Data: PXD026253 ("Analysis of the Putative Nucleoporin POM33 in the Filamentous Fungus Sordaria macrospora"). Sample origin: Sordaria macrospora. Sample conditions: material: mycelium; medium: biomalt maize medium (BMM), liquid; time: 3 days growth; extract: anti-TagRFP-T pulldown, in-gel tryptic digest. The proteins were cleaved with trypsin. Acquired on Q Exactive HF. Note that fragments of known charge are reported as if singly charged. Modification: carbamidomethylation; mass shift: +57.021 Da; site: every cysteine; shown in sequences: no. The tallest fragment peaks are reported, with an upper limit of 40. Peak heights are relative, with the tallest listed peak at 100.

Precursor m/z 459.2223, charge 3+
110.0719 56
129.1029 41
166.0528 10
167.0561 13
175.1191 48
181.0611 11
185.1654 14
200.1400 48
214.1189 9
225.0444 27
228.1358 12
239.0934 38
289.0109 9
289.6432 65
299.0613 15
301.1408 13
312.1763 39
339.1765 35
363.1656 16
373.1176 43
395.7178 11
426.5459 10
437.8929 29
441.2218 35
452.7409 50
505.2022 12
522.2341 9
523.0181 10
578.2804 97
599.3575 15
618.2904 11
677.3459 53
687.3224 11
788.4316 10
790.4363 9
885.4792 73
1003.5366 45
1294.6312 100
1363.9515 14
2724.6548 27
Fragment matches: 175.1191 is y1, 312.1763 is y2, 441.2218 is y3, 578.2804 is y4, 289.6432 is y4(2+), 677.3459 is y5, 339.1765 is y5(2+), 790.4363 is y6, 395.7178 is y6(2+), 452.7409 is y7(2+), 1003.5366 is y8, 373.1176 is b3, 522.2341 is b5-CH4SO, 437.8929 is precursor-CH4SO(3+), 200.1400 is NI-CO internal, 214.1189 is VN internal, 228.1358 is NI internal, 110.0719 is H immonium
Call: (-17.03)-QNM(+15.99)VNIVHEHR (99%)
Chemical formula: C57H90N20O18S
Precursor error: -0.9 ppm
Intensity explained: 58%
Bonds covered: 8 of 10
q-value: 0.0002
Organism: Sordaria macrospora
Measured neutral mass: 1374.645 Da
Residues the ladder does not order: Q1-M3